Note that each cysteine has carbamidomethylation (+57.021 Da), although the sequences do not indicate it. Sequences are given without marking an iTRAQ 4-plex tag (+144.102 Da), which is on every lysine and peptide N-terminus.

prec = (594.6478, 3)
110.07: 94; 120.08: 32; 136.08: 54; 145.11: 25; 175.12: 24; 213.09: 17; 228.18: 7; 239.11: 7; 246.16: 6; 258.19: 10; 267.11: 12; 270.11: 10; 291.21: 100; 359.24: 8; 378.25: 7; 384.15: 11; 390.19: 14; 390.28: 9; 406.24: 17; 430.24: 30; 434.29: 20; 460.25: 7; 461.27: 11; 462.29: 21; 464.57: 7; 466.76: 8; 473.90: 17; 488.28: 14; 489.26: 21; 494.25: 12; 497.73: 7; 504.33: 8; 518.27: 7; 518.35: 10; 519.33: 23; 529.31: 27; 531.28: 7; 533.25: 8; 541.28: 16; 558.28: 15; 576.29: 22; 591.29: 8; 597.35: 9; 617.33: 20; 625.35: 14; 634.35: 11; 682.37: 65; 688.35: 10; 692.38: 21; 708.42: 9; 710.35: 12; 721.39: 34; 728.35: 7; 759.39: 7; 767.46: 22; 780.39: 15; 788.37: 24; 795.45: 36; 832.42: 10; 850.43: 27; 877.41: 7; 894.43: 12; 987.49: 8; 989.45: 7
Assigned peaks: 110.07 (immonium H), 120.08 (immonium F), 136.08 (immonium Y), 145.11 (tag ion), 239.11 (int(HE-CO)), 258.19 (b1), 267.11 (int(HE)), 291.21 (y1), 406.24 (y2), 434.29 (a3), 462.29 (b3), 466.76 (b7²⁺), 494.25 (y7²⁺), 519.33 (y3), 531.28 (b8²⁺), 597.35 (a4), 617.33 (y4-NH3), 625.35 (b4), 634.35 (y4), 682.37 (b5), 721.39 (y5), 767.46 (a6), 795.45 (b6), 832.42 (y6-H2O), 850.43 (y6), 987.49 (y7)
Top hit: LGFYGLHESDLDK (high)
Modifications: only the fixed ones
Chemical formula: C76[13C]6H124N18[15N]2O24
Calculated monoisotopic mass: 1780.9239 Da
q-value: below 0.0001
Protein match: 2-oxoglutarate dehydrogenase complex component E1 (Ogdh, Q60597)
Residues: 172-184
Neutral mass: 1780.922 Da

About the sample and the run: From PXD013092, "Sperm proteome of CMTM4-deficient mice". Sample organism: Mus musculus. Experimental condition: material: sperm; itraq mix: Cmtm4 knockout and wild type. The proteins were cleaved with trypsin. Acquisition instrument: Q Exactive.